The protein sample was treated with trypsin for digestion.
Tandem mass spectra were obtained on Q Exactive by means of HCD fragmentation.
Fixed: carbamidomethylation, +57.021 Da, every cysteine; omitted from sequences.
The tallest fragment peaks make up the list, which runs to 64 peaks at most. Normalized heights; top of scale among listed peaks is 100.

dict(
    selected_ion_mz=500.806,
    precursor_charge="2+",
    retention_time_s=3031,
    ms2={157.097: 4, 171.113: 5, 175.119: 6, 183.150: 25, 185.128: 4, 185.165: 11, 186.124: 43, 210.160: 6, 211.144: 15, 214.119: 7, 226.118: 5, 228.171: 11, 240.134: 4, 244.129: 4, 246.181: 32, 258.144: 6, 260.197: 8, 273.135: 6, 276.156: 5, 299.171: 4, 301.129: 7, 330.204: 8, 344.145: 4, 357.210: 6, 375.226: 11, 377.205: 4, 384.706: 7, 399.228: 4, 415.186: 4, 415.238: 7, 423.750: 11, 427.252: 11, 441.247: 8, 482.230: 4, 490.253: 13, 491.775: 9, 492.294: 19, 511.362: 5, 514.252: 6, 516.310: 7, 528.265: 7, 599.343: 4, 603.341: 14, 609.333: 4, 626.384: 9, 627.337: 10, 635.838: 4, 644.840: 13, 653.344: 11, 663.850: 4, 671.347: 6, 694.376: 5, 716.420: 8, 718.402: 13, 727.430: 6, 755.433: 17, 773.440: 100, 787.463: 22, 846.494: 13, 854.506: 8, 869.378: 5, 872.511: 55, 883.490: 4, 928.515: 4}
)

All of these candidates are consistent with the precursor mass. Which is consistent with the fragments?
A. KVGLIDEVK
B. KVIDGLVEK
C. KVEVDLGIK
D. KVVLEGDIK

Result: A, KVGLIDEVK. Matched b and y fragment ions: 12 for A, 7 for B, 6 for C and 7 for D.

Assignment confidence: near certain
Fragment assignments: 773.440 y7; 872.511 y8; 246.181 y2; 492.294 precursor-NH3²⁺; 755.433 b7; 211.144 b2-NH3; 603.341 y5; 490.253 y4; 228.171 b2; 375.226 y3; 626.384 b6; 854.506 b8; 716.420 y6; 357.210 y3-H2O; 210.160 b2-H2O; 171.113 GL internal; 511.362 b5; 157.097 VG internal; 344.145 DEV internal; 399.228 GLID internal